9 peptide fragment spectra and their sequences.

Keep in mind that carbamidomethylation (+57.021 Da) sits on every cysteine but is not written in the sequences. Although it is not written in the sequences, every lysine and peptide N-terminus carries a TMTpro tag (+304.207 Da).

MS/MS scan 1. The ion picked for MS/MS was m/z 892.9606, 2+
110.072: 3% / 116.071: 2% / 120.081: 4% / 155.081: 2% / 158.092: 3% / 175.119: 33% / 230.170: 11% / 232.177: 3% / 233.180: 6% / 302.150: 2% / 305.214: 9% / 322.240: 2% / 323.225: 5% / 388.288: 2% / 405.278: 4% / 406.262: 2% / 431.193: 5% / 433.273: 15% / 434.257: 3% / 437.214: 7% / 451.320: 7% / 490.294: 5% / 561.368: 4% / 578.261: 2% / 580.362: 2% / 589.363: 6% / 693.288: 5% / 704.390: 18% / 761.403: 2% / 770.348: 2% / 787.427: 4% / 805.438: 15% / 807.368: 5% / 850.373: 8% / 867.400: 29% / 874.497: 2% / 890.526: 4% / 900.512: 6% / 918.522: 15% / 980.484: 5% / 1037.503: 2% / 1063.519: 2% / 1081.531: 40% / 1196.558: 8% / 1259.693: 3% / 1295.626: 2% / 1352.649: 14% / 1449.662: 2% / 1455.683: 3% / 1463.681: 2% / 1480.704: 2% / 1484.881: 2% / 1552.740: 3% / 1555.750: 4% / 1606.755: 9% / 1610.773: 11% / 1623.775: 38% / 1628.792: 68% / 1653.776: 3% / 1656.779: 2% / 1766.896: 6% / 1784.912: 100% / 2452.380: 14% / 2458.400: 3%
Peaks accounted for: 175.119 [y1], 437.214 [y3], 770.348 [y6], 867.400 [y7], 980.484 [y8], 1081.531 [y9], 1196.558 [y10], 1295.626 [y11], 1352.649 [y12], 433.273 [b1], 490.294 [b2], 589.363 [b3], 704.390 [b4], 805.438 [b5], 918.522 [b6], 158.092 [y1-NH3], 850.373 [y7-NH3], 1063.519 [y9-H2O], 787.427 [b5-H2O], 900.512 [b6-H2O], 405.278 [a1], 561.368 [a3], 890.526 [a6], 1784.912 [prec], 155.081 [internal-PG], 302.150 [internal-PGF], 431.193 [internal-PGFE], 578.261 [internal-PGFEF], 693.288 [internal-PGFEFD], 120.081 [Imm-F], 305.214 [intact tag]
Assignment: QGVDTIPGFEFDR - confident
Theoretical neutral mass: 1783.9066 Da; Source protein: Aminopeptidase B (RNPEP, A0A9F2QC18)

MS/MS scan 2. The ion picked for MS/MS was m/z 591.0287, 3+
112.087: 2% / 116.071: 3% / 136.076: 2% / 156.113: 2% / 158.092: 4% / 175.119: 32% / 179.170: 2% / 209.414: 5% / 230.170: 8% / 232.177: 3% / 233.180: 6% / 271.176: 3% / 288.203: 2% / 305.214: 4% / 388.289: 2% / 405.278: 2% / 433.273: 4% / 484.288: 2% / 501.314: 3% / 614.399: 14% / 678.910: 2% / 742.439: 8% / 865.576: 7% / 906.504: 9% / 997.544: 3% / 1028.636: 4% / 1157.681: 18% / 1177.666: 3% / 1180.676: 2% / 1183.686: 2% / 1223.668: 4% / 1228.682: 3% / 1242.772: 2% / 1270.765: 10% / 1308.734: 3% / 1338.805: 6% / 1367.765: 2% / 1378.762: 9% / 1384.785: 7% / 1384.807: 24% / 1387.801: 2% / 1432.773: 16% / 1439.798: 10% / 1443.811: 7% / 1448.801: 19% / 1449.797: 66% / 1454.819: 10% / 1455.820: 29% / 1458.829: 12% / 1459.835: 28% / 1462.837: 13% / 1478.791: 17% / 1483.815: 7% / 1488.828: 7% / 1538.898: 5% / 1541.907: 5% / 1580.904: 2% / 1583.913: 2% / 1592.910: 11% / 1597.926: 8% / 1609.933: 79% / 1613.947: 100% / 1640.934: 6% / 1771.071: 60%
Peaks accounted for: 175.119 [y1], 288.203 [y2], 501.314 [y4], 614.399 [y5], 906.504 [y7], 1338.805 [y8], 433.273 [b1], 865.576 [b2], 1028.636 [b3], 1157.681 [b4], 1270.765 [b5], 1384.807 [b6], 742.439 [b7²⁺], 158.092 [y1-NH3], 271.176 [y2-NH3], 484.288 [y4-NH3], 405.278 [a1], 1242.772 [a5], 1771.071 [prec], 112.087 [Imm-R-NH3], 136.076 [Imm-Y], 305.214 [intact tag]
Assignment: QKYEINVLR - confident
Theoretical neutral mass: 1770.0649 Da; Source protein: Troponin T, cardiac muscle isoform X1 (TNNT2, A0A9F2N9I6)

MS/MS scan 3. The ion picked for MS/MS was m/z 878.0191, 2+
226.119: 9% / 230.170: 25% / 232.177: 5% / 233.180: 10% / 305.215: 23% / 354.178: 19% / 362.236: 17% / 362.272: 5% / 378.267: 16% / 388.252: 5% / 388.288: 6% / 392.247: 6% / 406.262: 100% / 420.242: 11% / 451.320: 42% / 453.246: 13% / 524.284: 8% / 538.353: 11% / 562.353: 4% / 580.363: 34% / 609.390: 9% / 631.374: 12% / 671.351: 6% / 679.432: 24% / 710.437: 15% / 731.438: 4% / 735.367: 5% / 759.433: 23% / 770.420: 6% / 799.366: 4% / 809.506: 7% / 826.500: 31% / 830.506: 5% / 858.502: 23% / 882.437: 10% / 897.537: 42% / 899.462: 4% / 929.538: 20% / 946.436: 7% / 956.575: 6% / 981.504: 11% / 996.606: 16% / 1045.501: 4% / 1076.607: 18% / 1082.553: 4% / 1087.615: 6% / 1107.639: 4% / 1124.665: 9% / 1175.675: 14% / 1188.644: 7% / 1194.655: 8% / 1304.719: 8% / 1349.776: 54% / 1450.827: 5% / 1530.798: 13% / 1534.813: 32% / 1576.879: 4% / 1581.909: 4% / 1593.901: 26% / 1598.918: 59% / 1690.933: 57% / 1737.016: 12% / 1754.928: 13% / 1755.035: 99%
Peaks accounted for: 451.320 [y1], 580.363 [y2], 679.432 [y3], 826.500 [y4], 897.537 [y5], 996.606 [y6], 1124.665 [y7], 1349.776 [y9], 406.262 [b1], 631.374 [b3], 759.433 [b4], 858.502 [b5], 929.538 [b6], 1076.607 [b7], 1175.675 [b8], 1304.719 [b9], 562.353 [y2-H2O], 1107.639 [y7-NH3], 378.267 [a1], 731.438 [a4], 830.506 [a5], 1755.035 [prec], 226.119 [internal-PQ], 354.178 [internal-PQQ], 453.246 [internal-PQQV], 524.284 [internal-PQQVA], 671.351 [internal-PQQVAF], 305.215 [intact tag]
Assignment: TPQQVAFVEK - confident
Theoretical neutral mass: 1754.0224 Da; Source protein: Exocyst complex component 2 (EXOC2, A0A9F2NHC5)

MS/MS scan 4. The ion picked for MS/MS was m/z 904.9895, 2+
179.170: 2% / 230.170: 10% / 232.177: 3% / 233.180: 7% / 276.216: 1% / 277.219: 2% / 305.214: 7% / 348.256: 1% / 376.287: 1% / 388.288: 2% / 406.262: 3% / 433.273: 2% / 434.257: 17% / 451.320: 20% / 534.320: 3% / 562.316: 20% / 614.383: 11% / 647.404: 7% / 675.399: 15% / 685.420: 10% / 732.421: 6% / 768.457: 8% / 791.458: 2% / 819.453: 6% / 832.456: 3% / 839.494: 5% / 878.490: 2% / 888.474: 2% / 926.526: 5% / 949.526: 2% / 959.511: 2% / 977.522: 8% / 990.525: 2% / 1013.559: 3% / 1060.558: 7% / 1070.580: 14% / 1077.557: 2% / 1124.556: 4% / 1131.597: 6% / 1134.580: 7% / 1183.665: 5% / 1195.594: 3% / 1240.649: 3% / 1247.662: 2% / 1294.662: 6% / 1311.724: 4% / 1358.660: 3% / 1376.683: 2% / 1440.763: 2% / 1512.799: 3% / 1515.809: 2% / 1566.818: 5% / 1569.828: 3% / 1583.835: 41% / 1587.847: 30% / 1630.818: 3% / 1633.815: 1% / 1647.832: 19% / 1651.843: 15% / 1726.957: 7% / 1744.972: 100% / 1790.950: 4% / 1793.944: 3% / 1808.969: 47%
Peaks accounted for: 451.320 [y1], 614.383 [y2], 685.420 [y3], 832.456 [y4], 990.525 [y6], 1077.557 [y7], 1134.580 [y8], 1247.662 [y9], 434.257 [b1], 562.316 [b2], 675.399 [b3], 732.421 [b4], 819.453 [b5], 977.522 [b7], 1124.556 [b8], 1195.594 [b9], 1358.660 [b10], 768.457 [y4-CH4SO], 839.494 [y5-CH4SO], 926.526 [y6-CH4SO], 1013.559 [y7-CH4SO], 1070.580 [y8-CH4SO], 1183.665 [y9-CH4SO], 1311.724 [y10-CH4SO], 888.474 [b6-H2O], 959.511 [b7-H2O], 1060.558 [b8-CH4SO], 1131.597 [b9-CH4SO], 1294.662 [b10-CH4SO], 406.262 [a1], 534.320 [a2], 647.404 [a3], 791.458 [a5], 949.526 [a7], 1808.969 [prec], 305.214 [intact tag]
Assignment: EQIGSSAM(ox)AYK - confident
Theoretical neutral mass: 1807.9635 Da; Source protein: Adenylosuccinate lyase (ADSL, A0A9F2N4Y3)

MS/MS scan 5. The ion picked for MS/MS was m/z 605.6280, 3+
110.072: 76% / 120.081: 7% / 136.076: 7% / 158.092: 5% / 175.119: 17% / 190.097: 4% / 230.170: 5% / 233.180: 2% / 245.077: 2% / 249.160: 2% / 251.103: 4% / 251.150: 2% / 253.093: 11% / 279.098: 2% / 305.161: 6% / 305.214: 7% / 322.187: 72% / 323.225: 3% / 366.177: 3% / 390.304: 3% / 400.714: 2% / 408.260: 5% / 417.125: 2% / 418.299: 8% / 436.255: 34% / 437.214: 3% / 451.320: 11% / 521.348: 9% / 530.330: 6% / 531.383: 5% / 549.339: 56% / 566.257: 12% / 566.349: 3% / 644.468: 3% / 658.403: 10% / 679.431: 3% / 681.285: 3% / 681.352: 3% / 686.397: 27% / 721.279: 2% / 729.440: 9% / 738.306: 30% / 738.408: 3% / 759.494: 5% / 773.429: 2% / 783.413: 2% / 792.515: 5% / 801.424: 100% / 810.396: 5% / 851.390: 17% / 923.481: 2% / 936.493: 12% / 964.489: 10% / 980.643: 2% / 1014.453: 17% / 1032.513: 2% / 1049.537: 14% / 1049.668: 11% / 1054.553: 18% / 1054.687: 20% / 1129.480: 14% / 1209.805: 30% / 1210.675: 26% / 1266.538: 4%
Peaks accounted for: 175.119 [y1], 322.187 [y2], 437.214 [y3], 566.257 [y4], 681.285 [y5], 738.306 [y6], 851.390 [y7], 1014.453 [y8], 1129.480 [y9], 1266.538 [y10], 436.255 [b1], 549.339 [b2], 686.397 [b3], 801.424 [b4], 964.489 [b5], 158.092 [y1-NH3], 305.161 [y2-NH3], 721.279 [y6-NH3], 783.413 [b4-H2O], 408.260 [a1], 521.348 [a2], 658.403 [a3], 773.429 [a4], 936.493 [a5], 245.077 [internal-DE], 251.103 [internal-DY-CO], 251.150 [internal-LH], 253.093 [internal-HD], 279.098 [internal-DY], 366.177 [internal-LHD], 417.125 [internal-GDED], 110.072 [Imm-H], 120.081 [Imm-F], 136.076 [Imm-Y], 305.214 [intact tag]
Assignment: MLHDYIGDEDFR - confident
Theoretical neutral mass: 1813.8630 Da; Source protein: Aminopeptidase (NPEPPS, A0A9F2KV83)

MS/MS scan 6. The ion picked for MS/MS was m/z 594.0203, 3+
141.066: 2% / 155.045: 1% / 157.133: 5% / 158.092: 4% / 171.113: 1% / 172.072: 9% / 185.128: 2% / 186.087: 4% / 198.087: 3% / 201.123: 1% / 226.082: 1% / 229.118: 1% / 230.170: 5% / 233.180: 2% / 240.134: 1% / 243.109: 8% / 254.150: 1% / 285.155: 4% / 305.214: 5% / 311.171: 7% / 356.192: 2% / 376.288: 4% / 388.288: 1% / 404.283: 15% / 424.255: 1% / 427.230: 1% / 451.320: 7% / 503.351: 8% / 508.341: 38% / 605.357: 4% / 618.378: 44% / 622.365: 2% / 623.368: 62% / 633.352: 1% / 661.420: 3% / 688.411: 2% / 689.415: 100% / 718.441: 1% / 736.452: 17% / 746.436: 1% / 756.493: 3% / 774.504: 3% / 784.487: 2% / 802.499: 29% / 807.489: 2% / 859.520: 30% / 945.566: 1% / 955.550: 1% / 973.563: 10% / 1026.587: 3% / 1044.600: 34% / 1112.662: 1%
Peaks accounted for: 451.320 [y1], 508.341 [y2], 623.368 [y3], 736.452 [y4], 807.489 [y5], 404.283 [b1], 503.351 [b2], 618.378 [b3], 689.415 [b4], 802.499 [b5], 859.520 [b6], 973.563 [b7], 1044.600 [b8], 605.357 [y3-H2O], 718.441 [y4-H2O], 784.487 [b5-H2O], 955.550 [b7-H2O], 1026.587 [b8-H2O], 376.288 [a1], 661.420 [a4], 774.504 [a5], 945.566 [a7], 157.133 [internal-AL-CO], 158.092 [internal-NA-CO], 171.113 [internal-LG], 172.072 [internal-GN], 185.128 [internal-AL], 186.087 [internal-NA], 201.123 [internal-ID-CO], 229.118 [internal-ID], 243.109 [internal-GNA], 285.155 [internal-LGN], 356.192 [internal-ALGN], 305.214 [intact tag]
Assignment: VVDALGNAIDGK - confident
Theoretical neutral mass: 1779.0387 Da; Source protein: ATP synthase subunit alpha (ATP5F1A, A0A9F2WLS9)

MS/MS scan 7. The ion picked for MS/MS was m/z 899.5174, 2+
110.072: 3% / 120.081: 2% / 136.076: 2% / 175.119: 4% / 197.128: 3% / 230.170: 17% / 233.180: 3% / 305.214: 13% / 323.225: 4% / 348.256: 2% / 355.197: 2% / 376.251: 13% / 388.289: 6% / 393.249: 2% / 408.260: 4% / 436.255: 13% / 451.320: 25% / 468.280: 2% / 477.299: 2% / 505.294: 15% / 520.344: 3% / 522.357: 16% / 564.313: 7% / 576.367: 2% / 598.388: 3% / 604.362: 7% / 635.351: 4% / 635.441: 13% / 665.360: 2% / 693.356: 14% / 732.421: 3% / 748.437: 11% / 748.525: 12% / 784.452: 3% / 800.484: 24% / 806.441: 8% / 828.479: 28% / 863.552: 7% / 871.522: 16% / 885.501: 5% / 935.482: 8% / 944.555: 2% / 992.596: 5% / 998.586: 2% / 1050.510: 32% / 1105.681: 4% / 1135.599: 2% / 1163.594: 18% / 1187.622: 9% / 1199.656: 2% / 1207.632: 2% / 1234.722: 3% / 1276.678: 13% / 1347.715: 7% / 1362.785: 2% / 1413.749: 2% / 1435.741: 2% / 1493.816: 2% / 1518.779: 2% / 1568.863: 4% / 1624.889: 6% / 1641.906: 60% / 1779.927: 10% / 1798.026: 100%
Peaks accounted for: 451.320 [y1], 522.357 [y2], 635.441 [y3], 748.525 [y4], 863.552 [y5], 992.596 [y6], 1105.681 [y7], 1234.722 [y8], 1362.785 [y9], 436.255 [b1], 564.313 [b2], 693.356 [b3], 806.441 [b4], 935.482 [b5], 1050.510 [b6], 1163.594 [b7], 1276.678 [b8], 1347.715 [b9], 408.260 [a1], 665.360 [a3], 1135.599 [a7], 1798.026 [prec], 305.214 [intact tag]
Assignment: MQELEDILAK - confident
Theoretical neutral mass: 1797.0203 Da; Source protein: Lamin-B1 (LMNB1, A0A9F5IP76)

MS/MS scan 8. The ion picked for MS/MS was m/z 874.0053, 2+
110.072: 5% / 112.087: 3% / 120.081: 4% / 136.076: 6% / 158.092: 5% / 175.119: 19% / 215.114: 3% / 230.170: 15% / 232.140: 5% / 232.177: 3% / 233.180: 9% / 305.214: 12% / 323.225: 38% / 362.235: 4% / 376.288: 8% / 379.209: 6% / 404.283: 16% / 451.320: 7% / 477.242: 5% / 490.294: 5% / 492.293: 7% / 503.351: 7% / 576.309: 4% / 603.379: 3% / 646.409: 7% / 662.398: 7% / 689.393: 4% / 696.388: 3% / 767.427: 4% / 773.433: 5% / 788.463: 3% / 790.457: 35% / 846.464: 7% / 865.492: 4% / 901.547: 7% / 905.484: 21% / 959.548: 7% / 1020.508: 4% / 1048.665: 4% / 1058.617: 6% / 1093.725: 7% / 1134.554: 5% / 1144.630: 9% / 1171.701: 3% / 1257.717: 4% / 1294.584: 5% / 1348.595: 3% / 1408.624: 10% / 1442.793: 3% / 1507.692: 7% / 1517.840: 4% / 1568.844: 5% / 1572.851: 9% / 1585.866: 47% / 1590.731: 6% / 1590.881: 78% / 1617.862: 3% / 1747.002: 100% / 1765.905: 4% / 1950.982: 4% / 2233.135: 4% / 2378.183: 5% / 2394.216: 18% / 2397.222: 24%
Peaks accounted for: 175.119 [y1], 477.242 [y5], 576.309 [y6], 689.393 [y7], 788.463 [y8], 901.547 [y9], 1144.630 [y11], 1257.717 [y12], 362.235 [b1], 490.294 [b2], 603.379 [b3], 846.464 [b5], 959.548 [b6], 1058.617 [b7], 1171.701 [b8], 158.092 [y1-NH3], 865.492 [prec-NH3²⁺], 1747.002 [prec], 112.087 [Imm-R-NH3], 305.214 [intact tag]
Assignment: GQINEIVLVGGSTR - probable
Theoretical neutral mass: 1745.9960 Da; Source protein: Heat shock-related 70 kDa protein 2 (HSPA2, A0A9F2WGJ4)

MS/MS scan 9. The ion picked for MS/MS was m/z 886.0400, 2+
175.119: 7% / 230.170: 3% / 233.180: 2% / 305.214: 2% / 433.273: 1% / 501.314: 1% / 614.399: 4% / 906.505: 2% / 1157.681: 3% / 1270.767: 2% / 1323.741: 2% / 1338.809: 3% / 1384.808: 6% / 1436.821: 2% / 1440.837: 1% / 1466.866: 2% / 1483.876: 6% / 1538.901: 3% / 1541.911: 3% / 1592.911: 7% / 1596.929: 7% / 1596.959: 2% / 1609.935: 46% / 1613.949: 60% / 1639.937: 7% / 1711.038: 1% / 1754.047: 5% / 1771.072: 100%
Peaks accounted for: 175.119 [y1], 501.314 [y4], 614.399 [y5], 906.505 [y7], 1338.809 [y8], 433.273 [b1], 1157.681 [b4], 1270.767 [b5], 1384.808 [b6], 1483.876 [b7], 1596.959 [b8], 1771.072 [prec], 305.214 [intact tag]
Assignment: QKYEINVLR - probable
Theoretical neutral mass: 1770.0649 Da; Source protein: Troponin T, cardiac muscle isoform X1 (TNNT2, A0A9F2N9I6)

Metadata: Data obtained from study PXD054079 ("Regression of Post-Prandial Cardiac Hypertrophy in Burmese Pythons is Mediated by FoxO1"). The sample is from Python bivittatus. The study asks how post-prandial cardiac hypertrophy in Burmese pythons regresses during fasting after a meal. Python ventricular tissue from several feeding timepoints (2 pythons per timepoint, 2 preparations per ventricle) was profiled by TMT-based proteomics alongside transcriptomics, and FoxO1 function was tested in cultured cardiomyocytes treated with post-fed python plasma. Protease: trypsin. Data were collected on Q Exactive HF-X. Fragment m/z values are singly charged equivalents where a charge could be assigned, and as recorded otherwise.